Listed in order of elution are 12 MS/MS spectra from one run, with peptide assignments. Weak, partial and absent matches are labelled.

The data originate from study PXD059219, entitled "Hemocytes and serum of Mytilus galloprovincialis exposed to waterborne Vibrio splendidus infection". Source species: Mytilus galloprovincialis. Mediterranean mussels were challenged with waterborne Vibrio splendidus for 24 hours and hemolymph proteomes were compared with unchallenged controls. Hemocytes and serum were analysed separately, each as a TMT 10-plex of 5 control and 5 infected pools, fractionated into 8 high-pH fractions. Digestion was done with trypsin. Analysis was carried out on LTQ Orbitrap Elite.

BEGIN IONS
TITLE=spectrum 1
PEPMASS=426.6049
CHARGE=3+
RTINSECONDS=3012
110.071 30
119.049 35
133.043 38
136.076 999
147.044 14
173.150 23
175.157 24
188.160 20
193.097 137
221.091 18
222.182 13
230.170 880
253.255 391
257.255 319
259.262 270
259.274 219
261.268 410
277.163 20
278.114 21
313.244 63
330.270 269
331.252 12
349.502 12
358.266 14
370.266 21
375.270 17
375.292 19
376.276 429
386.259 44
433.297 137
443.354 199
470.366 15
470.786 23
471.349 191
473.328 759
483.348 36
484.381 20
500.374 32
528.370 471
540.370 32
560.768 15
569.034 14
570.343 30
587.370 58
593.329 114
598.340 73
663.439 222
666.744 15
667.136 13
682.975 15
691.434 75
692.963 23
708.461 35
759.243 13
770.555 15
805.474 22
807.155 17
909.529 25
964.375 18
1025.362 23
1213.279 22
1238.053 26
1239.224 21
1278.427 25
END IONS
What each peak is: imm. Y at 136.08 | internal GY-CO at 193.10 | internal GY at 221.09 | whole tag at 230.17 | internal YN at 278.11 | a1 at 330.27 | y1-H2O at 358.27 | y1 at 376.28 | a2 at 443.35 | b2 at 471.35 | y2 at 473.33 | a3 at 500.37 | b3 at 528.37 | y3-NH3 at 570.34 | y3 at 587.37 | a4 at 663.44 | b4 at 691.43 | b5 at 805.47
Best candidate: K[TMT6plex]IGYNPK[TMT6plex]
Probability correct: 0.75
Lower-ranked matches: anything else (confidence 0.25)

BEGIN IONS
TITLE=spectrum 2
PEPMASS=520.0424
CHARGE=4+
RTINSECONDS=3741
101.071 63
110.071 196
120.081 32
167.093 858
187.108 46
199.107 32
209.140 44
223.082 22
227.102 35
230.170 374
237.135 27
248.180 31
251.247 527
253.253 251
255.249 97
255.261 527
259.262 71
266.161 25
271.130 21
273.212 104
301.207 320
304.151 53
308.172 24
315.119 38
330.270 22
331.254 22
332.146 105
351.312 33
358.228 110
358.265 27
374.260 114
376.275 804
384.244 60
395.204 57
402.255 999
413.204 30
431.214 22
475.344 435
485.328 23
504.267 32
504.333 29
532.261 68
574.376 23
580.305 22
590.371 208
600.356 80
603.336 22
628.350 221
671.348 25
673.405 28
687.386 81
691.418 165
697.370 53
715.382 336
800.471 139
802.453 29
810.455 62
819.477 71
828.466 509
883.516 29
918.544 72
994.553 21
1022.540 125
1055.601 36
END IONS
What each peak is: imm. Q at 101.07 | imm. H at 110.07 | internal TP at 199.11 | internal HV-CO at 209.14 | internal PE at 227.10 | whole tag at 230.17 | internal HV at 237.14 | a1 at 273.21 | b1 at 301.21 | internal H[Carbamidomethyl]H-CO at 304.15 | internal LH[Carbamidomethyl] at 308.17 | internal H[Carbamidomethyl]H at 332.15 | y1-H2O at 358.27 | a2 at 374.26 | y1 at 376.28 | b2-H2O at 384.24 | internal SLH[Carbamidomethyl] at 395.20 | b2 at 402.26 | internal H[Carbamidomethyl]HV at 431.21 | y2 at 475.34 | internal SLH[Carbamidomethyl]H at 532.26 | b8(2+) at 580.31 | y3 at 590.37 | a4 at 600.36 | b4 at 628.35 | y4-H2O at 673.41 | a5 at 687.39 | y4 at 691.42 | b5-H2O at 697.37 | b5 at 715.38 | a6 at 800.47 | y5-NH3 at 802.45 | b6-H2O at 810.46 | y5 at 819.48 | b6 at 828.47 | y6 at 918.54 | a7 at 994.55 | b7 at 1022.54 | y7 at 1055.60
Best candidate: [TMT6plex]-ATPESLH[Carbamidomethyl]HVQTDVK[TMT6plex]
Probability correct: 0.90
Lower-ranked matches: none close

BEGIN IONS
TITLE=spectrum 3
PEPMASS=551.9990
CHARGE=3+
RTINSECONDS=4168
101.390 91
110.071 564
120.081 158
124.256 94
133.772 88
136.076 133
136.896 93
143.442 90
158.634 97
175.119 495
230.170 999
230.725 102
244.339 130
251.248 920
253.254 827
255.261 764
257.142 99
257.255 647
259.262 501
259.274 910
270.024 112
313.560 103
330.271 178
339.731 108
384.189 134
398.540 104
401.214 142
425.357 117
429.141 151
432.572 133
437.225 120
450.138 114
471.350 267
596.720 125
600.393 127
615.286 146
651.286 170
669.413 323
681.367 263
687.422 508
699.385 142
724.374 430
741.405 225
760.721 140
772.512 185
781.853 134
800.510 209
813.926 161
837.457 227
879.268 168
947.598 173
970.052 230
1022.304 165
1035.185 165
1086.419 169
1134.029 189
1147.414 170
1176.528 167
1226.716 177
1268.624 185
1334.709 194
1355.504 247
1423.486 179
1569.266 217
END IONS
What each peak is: y1 at 175.12 | whole tag at 230.17 | a1 at 330.27 | y3-NH3 at 384.19 | y3 at 401.21 | b2 at 471.35 | b3 at 600.39 | b4-H2O at 669.41 | b4 at 687.42 | y6-NH3 at 724.37 | y6 at 741.41 | a5 at 772.51 | b5 at 800.51 | y7-NH3 at 837.46
Best candidate: K[TMT6plex]LESLLPSRPER
Probability correct: 0.85
Lower-ranked matches: anything else (confidence 0.15)

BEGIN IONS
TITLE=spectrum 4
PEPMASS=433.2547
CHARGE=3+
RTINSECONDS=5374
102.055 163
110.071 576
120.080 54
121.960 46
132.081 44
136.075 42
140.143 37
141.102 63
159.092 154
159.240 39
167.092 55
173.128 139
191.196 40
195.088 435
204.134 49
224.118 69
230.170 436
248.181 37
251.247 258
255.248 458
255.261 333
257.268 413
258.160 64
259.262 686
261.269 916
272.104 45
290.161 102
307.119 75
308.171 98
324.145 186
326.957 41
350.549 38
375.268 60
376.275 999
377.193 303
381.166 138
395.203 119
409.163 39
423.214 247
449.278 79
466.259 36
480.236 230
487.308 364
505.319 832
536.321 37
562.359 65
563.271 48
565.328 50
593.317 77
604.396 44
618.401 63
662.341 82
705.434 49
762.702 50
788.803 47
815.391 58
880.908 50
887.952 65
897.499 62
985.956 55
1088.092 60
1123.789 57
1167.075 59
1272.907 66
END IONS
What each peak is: imm. E at 102.06 | imm. H at 110.07 | imm. W at 159.09 | whole tag at 230.17 | a2 at 258.16 | internal HGL at 308.17 | y1 at 376.28 | internal WHG at 381.17 | internal HGLS at 395.20 | b3 at 423.21 | b4 at 480.24 | y2-H2O at 487.31 | y2 at 505.32 | a5 at 565.33 | b5 at 593.32 | y3 at 618.40 | b6-H2O at 662.34 | y4 at 705.43
Best candidate: VWHGLSLEK[TMT6plex]
Probability correct: 0.99
Lower-ranked matches: none close

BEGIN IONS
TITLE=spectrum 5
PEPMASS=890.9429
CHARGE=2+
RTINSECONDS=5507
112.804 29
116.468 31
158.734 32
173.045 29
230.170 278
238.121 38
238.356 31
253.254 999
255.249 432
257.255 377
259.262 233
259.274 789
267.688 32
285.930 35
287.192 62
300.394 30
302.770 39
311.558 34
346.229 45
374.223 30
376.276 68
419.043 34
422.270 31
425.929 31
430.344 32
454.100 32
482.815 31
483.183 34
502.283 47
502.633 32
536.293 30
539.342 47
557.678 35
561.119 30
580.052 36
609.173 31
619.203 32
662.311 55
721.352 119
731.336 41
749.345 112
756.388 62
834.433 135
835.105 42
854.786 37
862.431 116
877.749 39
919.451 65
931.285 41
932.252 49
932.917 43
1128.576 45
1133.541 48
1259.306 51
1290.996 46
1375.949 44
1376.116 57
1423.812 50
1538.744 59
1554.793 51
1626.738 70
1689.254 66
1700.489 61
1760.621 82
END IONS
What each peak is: whole tag at 230.17 | b1 at 287.19 | a2 at 346.23 | b2 at 374.22 | y1 at 376.28 | b4 at 502.28 | y2 at 539.34 | b5 at 662.31 | a6 at 721.35 | b6-H2O at 731.34 | b6 at 749.35 | y4 at 756.39 | a7 at 834.43 | b7 at 862.43 | y5 at 919.45
Best candidate: [TMT6plex]-GSAGC[Carbamidomethyl]SLYGC[Carbamidomethyl]YK[TMT6plex]
Probability correct: 0.90
Lower-ranked matches: none close

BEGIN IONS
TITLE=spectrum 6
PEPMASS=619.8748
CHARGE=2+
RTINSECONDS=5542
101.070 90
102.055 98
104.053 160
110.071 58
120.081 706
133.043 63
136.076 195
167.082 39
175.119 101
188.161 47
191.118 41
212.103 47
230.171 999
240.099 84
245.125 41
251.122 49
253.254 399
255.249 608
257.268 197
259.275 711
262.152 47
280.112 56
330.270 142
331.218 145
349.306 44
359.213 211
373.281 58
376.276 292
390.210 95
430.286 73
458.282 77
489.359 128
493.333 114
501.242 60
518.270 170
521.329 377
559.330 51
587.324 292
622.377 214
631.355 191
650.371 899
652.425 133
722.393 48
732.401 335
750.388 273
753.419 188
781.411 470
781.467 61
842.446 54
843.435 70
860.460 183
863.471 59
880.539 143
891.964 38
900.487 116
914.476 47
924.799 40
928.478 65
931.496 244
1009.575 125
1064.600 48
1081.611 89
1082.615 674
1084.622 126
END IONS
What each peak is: none made
Best candidate: none found

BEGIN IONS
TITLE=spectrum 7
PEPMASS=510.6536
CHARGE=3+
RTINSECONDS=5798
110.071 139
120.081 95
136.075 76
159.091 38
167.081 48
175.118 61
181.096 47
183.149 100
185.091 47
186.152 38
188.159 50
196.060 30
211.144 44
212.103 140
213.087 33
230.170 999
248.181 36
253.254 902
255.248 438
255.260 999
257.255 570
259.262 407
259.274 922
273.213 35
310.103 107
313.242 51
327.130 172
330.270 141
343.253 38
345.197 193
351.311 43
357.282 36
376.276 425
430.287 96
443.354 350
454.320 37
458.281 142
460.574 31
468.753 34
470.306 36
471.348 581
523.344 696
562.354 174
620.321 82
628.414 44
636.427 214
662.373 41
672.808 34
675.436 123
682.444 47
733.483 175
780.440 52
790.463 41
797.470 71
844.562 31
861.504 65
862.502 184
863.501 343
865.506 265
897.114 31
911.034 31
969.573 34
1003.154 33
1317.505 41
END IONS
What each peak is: imm. F at 120.08 | whole tag at 230.17 | internal PND at 327.13 | a1 at 330.27 | y1 at 376.28 | a2 at 443.35 | b2-NH3 at 454.32 | b2 at 471.35 | y2 at 523.34 | y3 at 636.43 | b4 at 682.44 | y4 at 733.48 | b5-NH3 at 780.44 | b5 at 797.47
Best candidate: K[TMT6plex]LPNDPLFK[TMT6plex]
Probability correct: 0.75
Lower-ranked matches: [TMT6plex]-KLPNDPLFK[TMT6plex] (confidence 0.15)

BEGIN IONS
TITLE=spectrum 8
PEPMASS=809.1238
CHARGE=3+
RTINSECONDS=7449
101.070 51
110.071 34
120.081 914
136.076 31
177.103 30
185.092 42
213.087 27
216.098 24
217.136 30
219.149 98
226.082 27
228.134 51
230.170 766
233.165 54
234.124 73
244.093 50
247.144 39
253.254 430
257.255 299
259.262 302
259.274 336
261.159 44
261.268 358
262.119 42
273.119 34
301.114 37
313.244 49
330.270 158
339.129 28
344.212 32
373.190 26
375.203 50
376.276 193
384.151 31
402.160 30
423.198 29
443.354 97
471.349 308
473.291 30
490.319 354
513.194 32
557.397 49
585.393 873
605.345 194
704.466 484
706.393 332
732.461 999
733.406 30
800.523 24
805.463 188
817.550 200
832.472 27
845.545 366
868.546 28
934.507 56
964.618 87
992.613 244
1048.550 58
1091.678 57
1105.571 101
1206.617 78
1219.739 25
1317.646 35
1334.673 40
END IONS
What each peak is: imm. Q at 101.07 | imm. F at 120.08 | internal NE-CO at 216.10 | internal FV-CO at 219.15 | internal NE-H2O at 226.08 | internal IN at 228.13 | whole tag at 230.17 | internal FI-CO at 233.17 | internal NF-CO at 234.12 | internal NE at 244.09 | internal FV at 247.14 | internal FI at 261.16 | internal NF at 262.12 | internal TGN at 273.12 | internal GNE at 301.11 | a1 at 330.27 | internal INF at 375.20 | y1 at 376.28 | internal TGNE at 402.16 | a2 at 443.35 | b2 at 471.35 | y2-NH3 at 473.29 | y2 at 490.32 | a3 at 557.40 | b3 at 585.39 | y3 at 605.35 | a4 at 704.47 | y4 at 706.39 | b4 at 732.46 | y5 at 805.46 | a5 at 817.55 | b5 at 845.55 | y6 at 934.51 | a6 at 964.62 | b6 at 992.61 | y7 at 1048.55 | b7 at 1091.68 | y8 at 1105.57 | y9 at 1206.62 | b8 at 1219.74 | y10-NH3 at 1317.65 | y10 at 1334.67
Best candidate: K[TMT6plex]INFIFVQTGNEVTDNK[TMT6plex]
Probability correct: 0.98
Lower-ranked matches: none close

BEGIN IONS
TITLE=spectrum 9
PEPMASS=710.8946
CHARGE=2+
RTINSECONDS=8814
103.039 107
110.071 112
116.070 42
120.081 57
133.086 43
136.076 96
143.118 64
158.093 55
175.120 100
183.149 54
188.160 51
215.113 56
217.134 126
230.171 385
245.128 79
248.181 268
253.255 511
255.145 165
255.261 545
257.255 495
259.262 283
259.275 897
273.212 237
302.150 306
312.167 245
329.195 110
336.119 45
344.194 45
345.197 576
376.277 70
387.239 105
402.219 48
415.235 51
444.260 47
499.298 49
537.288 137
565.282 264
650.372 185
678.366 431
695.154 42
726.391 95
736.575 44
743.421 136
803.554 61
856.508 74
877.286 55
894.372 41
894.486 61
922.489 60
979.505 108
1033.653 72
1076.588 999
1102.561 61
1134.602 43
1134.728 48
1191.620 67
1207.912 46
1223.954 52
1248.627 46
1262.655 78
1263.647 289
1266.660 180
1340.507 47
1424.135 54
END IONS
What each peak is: imm. F at 120.08 | imm. Y at 136.08 | y1-NH3 at 158.09 | y1 at 175.12 | whole tag at 230.17 | y2-NH3 at 255.15 | internal PFG at 302.15 | y3-NH3 at 312.17 | y3 at 329.20 | b1 at 345.20 | b2 at 402.22 | internal LPFG at 415.24 | y5 at 499.30 | a3 at 537.29 | b3 at 565.28 | a4 at 650.37 | b4 at 678.37 | y7-NH3 at 726.39 | y7 at 743.42 | y8 at 856.51 | b6 at 922.49 | b7 at 979.51 | y10 at 1076.59
Best candidate: [TMT6plex]-N[Deamidated]GYLPFGIGPR
Probability correct: 0.50
Lower-ranked matches: [TMT6plex]-N[Deamidated]GYIPFGLGPR (confidence 0.50)

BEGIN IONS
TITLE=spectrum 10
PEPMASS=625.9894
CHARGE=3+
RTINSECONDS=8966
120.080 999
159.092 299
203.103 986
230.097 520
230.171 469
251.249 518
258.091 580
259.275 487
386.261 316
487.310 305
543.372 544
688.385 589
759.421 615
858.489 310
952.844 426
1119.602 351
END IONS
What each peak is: imm. F at 120.08 | y2 at 203.10 | internal PC[Carbamidomethyl]-CO at 230.10 | whole tag at 230.17 | internal PC[Carbamidomethyl] at 258.09 | b2 at 386.26 | b3 at 487.31 | b5 at 688.39 | b6 at 759.42 | b7 at 858.49 | b9 at 1119.60
Best candidate: [TMT6plex]-GVTNSAVFNIPSPC[Carbamidomethyl]PS
Probability correct: 0.90
Lower-ranked matches: none close

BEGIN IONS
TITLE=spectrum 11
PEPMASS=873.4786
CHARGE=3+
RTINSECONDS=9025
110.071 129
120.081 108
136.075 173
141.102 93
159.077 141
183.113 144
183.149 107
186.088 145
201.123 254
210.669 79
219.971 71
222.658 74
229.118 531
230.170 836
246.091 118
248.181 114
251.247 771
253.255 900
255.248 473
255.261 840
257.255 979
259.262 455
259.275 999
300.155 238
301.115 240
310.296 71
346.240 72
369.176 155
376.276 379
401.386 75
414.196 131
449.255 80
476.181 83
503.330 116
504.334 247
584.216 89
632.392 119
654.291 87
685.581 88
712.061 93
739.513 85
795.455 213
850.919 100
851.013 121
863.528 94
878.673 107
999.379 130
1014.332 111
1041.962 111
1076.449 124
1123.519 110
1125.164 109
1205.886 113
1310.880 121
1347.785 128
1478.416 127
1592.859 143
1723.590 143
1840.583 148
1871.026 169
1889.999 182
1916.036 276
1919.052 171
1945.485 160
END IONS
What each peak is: imm. Y at 136.08 | a2 at 201.12 | b2 at 229.12 | whole tag at 230.17 | b3 at 300.16 | y1 at 376.28 | b4 at 414.20 | y2 at 504.33 | y3 at 632.39 | y4 at 795.46 | y9 at 1347.79
Best candidate: LDANMGGTEILRPLTQIYQQK[TMT6plex]
Probability correct: 0.90
Lower-ranked matches: none close

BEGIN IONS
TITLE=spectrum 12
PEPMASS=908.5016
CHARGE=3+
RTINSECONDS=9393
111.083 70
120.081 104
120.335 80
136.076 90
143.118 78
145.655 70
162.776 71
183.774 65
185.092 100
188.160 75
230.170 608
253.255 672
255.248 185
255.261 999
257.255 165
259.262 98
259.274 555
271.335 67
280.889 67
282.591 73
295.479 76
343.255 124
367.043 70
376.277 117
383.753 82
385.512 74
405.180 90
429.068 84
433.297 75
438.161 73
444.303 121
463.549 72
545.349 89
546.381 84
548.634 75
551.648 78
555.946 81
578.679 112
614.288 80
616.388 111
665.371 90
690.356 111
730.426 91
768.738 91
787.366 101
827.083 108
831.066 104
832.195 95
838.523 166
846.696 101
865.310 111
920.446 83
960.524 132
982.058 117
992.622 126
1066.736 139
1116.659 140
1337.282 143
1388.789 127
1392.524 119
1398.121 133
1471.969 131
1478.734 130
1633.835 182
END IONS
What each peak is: imm. F at 120.08 | whole tag at 230.17 | b1 at 343.26 | y1 at 376.28 | y2 at 433.30 | b2 at 444.30 | b3 at 545.35 | y3 at 546.38 | b4 at 616.39 | b5 at 730.43 | y8 at 1116.66
Best candidate: [TMT6plex]-LTTANTFLQC[Carbamidomethyl]LN[Deamidated]GIREDIGK[TMT6plex]
Probability correct: 0.85
Lower-ranked matches: anything else (confidence 0.15)